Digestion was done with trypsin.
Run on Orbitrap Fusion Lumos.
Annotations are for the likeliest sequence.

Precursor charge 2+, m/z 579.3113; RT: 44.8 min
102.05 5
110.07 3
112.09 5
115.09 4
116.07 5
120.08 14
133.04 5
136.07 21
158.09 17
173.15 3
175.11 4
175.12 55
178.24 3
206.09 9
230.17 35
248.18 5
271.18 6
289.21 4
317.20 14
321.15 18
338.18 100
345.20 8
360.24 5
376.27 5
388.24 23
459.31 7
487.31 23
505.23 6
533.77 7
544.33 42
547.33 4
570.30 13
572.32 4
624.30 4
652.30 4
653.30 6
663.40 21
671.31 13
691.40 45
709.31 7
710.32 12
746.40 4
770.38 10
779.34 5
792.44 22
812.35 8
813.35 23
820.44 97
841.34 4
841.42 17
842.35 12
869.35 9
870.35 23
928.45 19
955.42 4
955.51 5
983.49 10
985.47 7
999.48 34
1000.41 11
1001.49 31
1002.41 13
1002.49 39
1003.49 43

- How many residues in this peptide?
  It has 8 residues.

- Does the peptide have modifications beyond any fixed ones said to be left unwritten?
  Yes, list a TMT 6/10/11-plex tag on the N-terminus.

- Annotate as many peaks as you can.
  immonium E at 102.05, immonium R-NH3 at 112.09, immonium F at 120.08, immonium Y at 136.07, y(1)-NH3 at 158.09, y(1) at 175.12, cleaved tag at 230.17, a(1) at 289.21, b(1) at 317.20, y(2)-NH3 at 321.15, y(2) at 338.18, a(2) at 360.24, b(2) at 388.24, a(3) at 459.31, b(3) at 487.31, b(4) at 544.33, precursor-H2O++ at 570.30, y(5)-H2O at 653.30, a(5) at 663.40, y(5) at 671.31, b(5) at 691.40, y(6) at 770.38, a(6) at 792.44, b(6) at 820.44, y(7) at 841.42, a(7) at 955.51, b(7) at 983.49

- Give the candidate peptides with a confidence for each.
  (tmt)-SAVGFEYR - near certain, 99%

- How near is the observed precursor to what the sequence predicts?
  The computed m/z is 579.3113; the error is therefore +0.1 ppm.

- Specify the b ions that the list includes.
  b1, b2, b3, b4, b5, b6 and b7.